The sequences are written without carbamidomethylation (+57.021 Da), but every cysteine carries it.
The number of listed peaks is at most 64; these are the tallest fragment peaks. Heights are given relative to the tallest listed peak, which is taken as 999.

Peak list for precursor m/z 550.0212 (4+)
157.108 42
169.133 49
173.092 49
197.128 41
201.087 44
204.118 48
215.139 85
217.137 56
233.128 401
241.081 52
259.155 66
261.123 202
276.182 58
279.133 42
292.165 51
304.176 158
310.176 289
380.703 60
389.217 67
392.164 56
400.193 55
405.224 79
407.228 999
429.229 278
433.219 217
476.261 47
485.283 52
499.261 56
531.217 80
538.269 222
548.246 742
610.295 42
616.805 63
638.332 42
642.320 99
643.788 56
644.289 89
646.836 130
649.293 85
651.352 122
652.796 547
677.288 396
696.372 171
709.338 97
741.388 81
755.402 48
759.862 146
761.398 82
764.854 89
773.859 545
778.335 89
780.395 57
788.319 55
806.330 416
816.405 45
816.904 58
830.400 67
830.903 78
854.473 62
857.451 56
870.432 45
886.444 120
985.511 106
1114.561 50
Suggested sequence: RFEDEEVQRDIEIMPYK, near certain
Mods: none | Elemental formula: C96H149N25O32S | Precursor mass error: +1.6 ppm | Share of listed intensity explained: 73% | From protein: Chaperone protein DnaK (dnaK, B6EKA1) | Species: Aliivibrio salmonicida | Residues whose order the peaks leave open: R1-F2, Q8-D10, Y16-K17
Annotation:
157.108 42 n/a
169.133 49 n/a
173.092 49 n/a
197.128 41 n/a
201.087 44 n/a
204.118 48 y(3)^2
215.139 85 n/a
217.137 56 n/a
233.128 401 n/a
241.081 52 n/a
259.155 66 n/a
261.123 202 y(4)-NH3^2
276.182 58 a(2)
279.133 42 n/a
292.165 51 y(2)-H2O
304.176 158 b(2)
310.176 289 y(2)
380.703 60 n/a
389.217 67 y(3)-H2O
392.164 56 MPY internal
400.193 55 QRD internal
405.224 79 a(3)
407.228 999 y(3)
429.229 278 n/a
433.219 217 b(3)
476.261 47 n/a
485.283 52 n/a
499.261 56 VQRD internal
531.217 80 b(4)-NH3
538.269 222 y(4)
548.246 742 b(4)
610.295 42 n/a
616.805 63 n/a
638.332 42 n/a
642.320 99 n/a
643.788 56 b(10)-H2O^2
644.289 89 b(10)-NH3^2
646.836 130 y(10)^2
649.293 85 a(5)
651.352 122 y(5)
652.796 547 b(10)^2
677.288 396 b(5)
696.372 171 y(11)^2
709.338 97 b(11)^2
741.388 81 n/a
755.402 48 n/a
759.862 146 n/a
761.398 82 n/a
764.854 89 b(12)-H2O^2
773.859 545 b(12)^2
778.335 89 a(6)
780.395 57 y(6)
788.319 55 b(6)-H2O
806.330 416 b(6)
816.405 45 y(13)-H2O^2
816.904 58 y(13)-NH3^2
830.400 67 b(13)^2
830.903 78 b(13)^2+i
854.473 62 n/a
857.451 56 n/a
870.432 45 n/a
886.444 120 n/a
985.511 106 n/a
1114.561 50 n/a

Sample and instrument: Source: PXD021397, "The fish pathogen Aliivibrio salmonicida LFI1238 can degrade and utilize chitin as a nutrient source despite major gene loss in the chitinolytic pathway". Sampled organism(s): Aliivibrio salmonicida LFI1238. Conditions of this sample: strain: LFI1238; medium: minimal medium with 1% beta-chitin as sole carbon source; time: mid-exponential phase. The proteins had been digested by trypsin. These are HCD spectra acquired on Q Exactive.